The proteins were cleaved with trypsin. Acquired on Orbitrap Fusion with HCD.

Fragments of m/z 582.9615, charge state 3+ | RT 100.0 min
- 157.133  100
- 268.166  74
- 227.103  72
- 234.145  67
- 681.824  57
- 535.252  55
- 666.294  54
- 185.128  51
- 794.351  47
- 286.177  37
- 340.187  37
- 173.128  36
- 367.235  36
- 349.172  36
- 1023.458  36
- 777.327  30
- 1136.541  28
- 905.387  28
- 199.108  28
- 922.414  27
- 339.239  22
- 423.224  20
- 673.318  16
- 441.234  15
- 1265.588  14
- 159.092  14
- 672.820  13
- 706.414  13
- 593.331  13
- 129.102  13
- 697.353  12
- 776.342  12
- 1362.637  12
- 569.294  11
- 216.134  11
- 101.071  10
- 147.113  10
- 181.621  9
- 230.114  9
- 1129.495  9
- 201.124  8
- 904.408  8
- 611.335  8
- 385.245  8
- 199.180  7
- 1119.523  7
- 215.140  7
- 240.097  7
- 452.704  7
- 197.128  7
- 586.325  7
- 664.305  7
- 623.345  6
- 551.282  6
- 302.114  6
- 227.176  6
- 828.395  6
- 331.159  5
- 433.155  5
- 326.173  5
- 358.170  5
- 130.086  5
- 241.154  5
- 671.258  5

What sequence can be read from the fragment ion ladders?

A precursor at m/z 582.9615 with charge 3+ means a neutral mass of 1745.863 Da.

Starting from water plus a proton (19.018), the y series reads from the C-terminus:
y1 147.113: +128.095 = K
y2 234.145: +87.032 = S
y3 349.172: +115.027 = D
y4 535.252: +186.080 = W
y5 666.294: +131.042 = M
y6 794.351: +128.057 = Q
y7 922.414: +128.063 = Q
y8 1023.458: +101.044 = T
y9 1136.541: +113.083 = L/I
y10 1265.588: +129.047 = E
y11 1362.637: +97.049 = P
Remaining mass between the last y ion and MH+: 384.23 = an unassigned stretch

b ladder, read from the N-terminal end, beginning with a proton (1.007):
b2 185.128: +184.121 = a gap that fits A + L/I (order open)
b3 286.177: +101.049 = T
b4 385.245: +99.068 = V
b6 611.335: +226.090 = a gap that fits E + P (order open)

Sequence with mass gaps: {184.121}TVPELTQQMWDSK. L stands for leucine or isoleucine, which have the same mass.

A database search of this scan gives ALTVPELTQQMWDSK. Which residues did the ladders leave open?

The gap of 184.121 is AL, calculated 184.121.
Calculated mass 1745.866 Da; observed 1745.863 Da.

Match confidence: 99%
Marked peaks:
- y(1) +K, 147.113
- y(2) +S, 234.145
- y(3) +D, 349.172
- y(4) +W, 535.252
- y(5) +M, 666.294
- y(6) +Q, 794.351
- y(7) +Q, 922.414
- y(8) +T, 1023.458
- y(9) +L, 1136.541
- y(10) +E, 1265.588
- y(11) +P, 1362.637
- y(11)++, 681.824
- b(2) +AL, 185.128
- b(3) +T, 286.177
- b(4) +V, 385.245
- b(6) +PE, 611.335
- y(1)-H2O, 129.102
- y(1)-NH3, 130.086
- y(2)-H2O, 216.134
- y(3)-H2O, 331.159
- y(6)-H2O, 776.342
- y(6)-NH3, 777.327
- y(7)-H2O, 904.408
- y(7)-NH3, 905.387
- y(7)-H2O++, 452.704
- y(9)-NH3, 1119.523
- y(11)-H2O++, 672.820
- b(3)-H2O, 268.166
- b(4)-H2O, 367.235
- b(6)-H2O, 593.331
- b(7)-H2O, 706.414
- a(2), 157.133
- int(TV-CO), 173.128
- int(VP), 197.128
- int(PE-CO), 199.108
- int(TV), 201.124
- int(LT), 215.140
- int(PE), 227.103
- int(TQ), 230.114
- int(WD), 302.114
- int(VPE), 326.173
- int(PEL), 340.187
- int(TQQ), 358.170
- int(MWD), 433.155
- int(PELT), 441.234
- int(PELTQ), 569.294
- int(PELTQQ), 697.353
- immonium Q, 101.071
- immonium W, 159.092
- y(11)-H2O++ iso1, 673.318